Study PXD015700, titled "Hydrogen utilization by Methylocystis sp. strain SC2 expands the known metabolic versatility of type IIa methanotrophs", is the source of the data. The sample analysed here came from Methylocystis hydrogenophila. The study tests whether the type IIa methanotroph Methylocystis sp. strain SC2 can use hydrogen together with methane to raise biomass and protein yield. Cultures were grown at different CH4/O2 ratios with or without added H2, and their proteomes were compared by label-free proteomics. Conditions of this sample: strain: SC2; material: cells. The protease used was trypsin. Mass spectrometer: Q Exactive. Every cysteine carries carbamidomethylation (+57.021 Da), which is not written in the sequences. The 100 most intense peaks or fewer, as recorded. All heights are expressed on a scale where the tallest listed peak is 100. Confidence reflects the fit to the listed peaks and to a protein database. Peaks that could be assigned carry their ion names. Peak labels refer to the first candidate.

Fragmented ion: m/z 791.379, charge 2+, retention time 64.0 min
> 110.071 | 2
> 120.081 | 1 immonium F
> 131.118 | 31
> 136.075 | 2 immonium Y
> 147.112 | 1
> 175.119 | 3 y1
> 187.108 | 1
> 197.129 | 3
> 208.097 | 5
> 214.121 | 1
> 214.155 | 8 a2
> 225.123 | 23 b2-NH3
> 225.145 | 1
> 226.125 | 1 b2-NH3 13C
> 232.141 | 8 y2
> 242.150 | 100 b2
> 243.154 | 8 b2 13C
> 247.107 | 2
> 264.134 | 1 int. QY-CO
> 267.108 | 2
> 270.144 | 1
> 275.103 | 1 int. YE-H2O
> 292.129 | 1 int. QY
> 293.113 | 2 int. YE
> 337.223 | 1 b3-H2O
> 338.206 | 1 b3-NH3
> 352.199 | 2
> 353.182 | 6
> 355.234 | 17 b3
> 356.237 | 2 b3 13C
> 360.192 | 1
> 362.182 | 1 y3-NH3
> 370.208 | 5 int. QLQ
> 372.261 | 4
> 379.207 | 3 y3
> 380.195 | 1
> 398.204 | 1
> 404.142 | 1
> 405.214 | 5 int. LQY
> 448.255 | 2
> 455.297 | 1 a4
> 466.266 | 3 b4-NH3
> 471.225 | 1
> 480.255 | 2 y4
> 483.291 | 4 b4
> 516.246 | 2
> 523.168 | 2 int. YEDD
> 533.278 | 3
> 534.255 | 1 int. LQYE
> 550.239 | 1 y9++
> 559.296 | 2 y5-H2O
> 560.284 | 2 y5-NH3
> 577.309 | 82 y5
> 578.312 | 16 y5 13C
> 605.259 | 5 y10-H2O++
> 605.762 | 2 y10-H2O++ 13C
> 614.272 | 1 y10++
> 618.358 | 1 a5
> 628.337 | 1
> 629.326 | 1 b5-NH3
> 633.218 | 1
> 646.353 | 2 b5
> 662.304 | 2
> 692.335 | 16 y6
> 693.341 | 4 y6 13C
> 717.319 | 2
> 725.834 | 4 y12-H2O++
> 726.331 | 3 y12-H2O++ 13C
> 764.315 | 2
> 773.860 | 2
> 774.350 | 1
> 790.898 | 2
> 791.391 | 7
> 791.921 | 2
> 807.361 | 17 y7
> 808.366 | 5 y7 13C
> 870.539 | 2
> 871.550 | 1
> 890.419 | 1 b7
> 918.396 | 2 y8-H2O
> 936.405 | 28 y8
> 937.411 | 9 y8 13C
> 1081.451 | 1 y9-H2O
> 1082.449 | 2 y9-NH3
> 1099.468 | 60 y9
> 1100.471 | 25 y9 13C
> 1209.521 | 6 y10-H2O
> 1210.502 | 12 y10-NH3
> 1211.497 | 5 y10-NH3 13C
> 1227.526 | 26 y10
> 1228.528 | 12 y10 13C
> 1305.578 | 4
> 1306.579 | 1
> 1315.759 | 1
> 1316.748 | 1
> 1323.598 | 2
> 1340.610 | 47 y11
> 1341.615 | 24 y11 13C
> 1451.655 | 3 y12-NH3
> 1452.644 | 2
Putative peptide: LQLQYEDDPTFGR
P(correct): 0.99
Modifications: none; Formula: C70H104N18O24; Calculated monoisotopic mass: 1580.7471 Da; Explained intensity: 86%; From protein: 2Fe-2S iron-sulfur cluster binding domain-containing protein (F7D13_15990, A0ABX6EQ93); Observed mass: 1580.743 Da; Residues whose order the peaks leave open: L1-Q2